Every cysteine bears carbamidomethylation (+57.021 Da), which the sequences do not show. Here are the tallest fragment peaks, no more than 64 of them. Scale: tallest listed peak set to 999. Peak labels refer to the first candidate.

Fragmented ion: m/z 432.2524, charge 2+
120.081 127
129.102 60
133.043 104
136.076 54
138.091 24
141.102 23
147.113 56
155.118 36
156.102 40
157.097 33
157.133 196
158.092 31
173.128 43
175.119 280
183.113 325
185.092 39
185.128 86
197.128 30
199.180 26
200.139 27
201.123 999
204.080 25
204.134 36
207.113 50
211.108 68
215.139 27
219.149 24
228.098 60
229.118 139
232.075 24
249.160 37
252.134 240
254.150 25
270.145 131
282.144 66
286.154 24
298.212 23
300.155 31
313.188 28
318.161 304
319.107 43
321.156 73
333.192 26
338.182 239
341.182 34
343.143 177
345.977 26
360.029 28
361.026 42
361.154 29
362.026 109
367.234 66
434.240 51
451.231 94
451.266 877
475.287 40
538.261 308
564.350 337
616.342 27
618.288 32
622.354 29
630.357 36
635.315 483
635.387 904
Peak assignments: [(175.12, "y1 +R"), (338.18, "y2 +Y"), (451.27, "y3 +L"), (564.35, "y4 +I"), (635.39, "y5 +A"), (229.12, "b2 +EV"), (300.16, "b3 +A"), (158.09, "y1-NH3"), (321.16, "y2-NH3"), (434.24, "y3-NH3"), (211.11, "b2-H2O"), (282.14, "b3-H2O"), (201.12, "a2"), (157.13, "internal AI-CO"), (185.13, "internal AI"), (298.21, "internal AIL"), (136.08, "immonium Y")]
Candidates: {"EVAILYR": 0.99}
Share of listed intensity explained: 55%; Bond coverage: 5 of 6; Species: Homo sapiens; Neutral mass: 862.490 Da

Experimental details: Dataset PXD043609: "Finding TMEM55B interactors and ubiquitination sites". The material is from Homo sapiens. Sample details: strain: U2OS; material: cells; genotype: overexpression of TMEM55B-GFP; extract: GFP immunoprecipitation, gel bands. Enzyme: trypsin. Instrument: Orbitrap Fusion Lumos; fragmentation: HCD.